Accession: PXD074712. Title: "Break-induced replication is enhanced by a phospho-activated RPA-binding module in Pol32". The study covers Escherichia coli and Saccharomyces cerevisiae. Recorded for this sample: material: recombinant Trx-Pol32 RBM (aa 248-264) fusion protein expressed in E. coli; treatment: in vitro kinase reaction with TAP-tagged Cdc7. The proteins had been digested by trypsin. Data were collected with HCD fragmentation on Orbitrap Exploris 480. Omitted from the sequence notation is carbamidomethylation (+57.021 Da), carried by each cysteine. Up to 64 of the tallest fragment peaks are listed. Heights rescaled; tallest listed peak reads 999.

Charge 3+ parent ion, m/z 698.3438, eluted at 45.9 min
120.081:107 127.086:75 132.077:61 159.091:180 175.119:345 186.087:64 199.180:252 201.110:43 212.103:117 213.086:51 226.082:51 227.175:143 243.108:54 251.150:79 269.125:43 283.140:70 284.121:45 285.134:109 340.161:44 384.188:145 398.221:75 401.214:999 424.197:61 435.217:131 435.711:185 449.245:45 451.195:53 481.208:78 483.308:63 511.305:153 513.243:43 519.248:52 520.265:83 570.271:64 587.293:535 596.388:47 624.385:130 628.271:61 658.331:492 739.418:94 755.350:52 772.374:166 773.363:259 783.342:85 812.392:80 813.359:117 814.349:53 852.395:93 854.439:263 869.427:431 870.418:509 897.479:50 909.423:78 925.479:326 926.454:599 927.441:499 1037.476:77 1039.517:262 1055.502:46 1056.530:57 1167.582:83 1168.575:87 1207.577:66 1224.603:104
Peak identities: {"175.119": "y1 +R", "401.214": "y3 +PE", "201.110": "y3 2+", "587.293": "y4 +W", "658.331": "y5 +A", "772.374": "y6 +N", "869.427": "y7 +P", "435.217": "y7 2+", "926.454": "y8 +G", "227.175": "b2 +LL", "511.305": "b4 +FH", "624.385": "b5 +L", "739.418": "b6 +D", "854.439": "b7 +D", "925.479": "b8 +A", "1039.517": "b9 +N", "520.265": "b9 2+", "1167.582": "b10 +Q", "1224.603": "b11 +G", "384.188": "y3-NH3", "570.271": "y4-NH3", "755.350": "y6-NH3", "852.395": "y7-NH3", "909.423": "y8-NH3", "1037.476": "y9-NH3", "519.248": "y9-NH3 2+", "1207.577": "b11-NH3", "199.180": "a2", "483.308": "a4", "596.388": "a5", "897.479": "a8", "186.087": "AN internal", "212.103": "PN internal", "243.108": "NQ internal", "251.150": "HL internal", "269.125": "GPN internal", "283.140": "QGP internal", "285.134": "FH internal", "340.161": "GPNA internal", "398.221": "LFH internal", "513.243": "FHLD internal", "120.081": "imm F", "159.091": "imm W"}
Sequence: LLFHLDDANQGPNAWPER
Probability correct: 99%
Mods: none
Molecular formula: C94H137N27O28
Calculated mass: 2092.0126 Da
Explained intensity: 74%
Bonds covered: 14 of 17
Taxon: Escherichia coli
Neutral mass: 2092.010 Da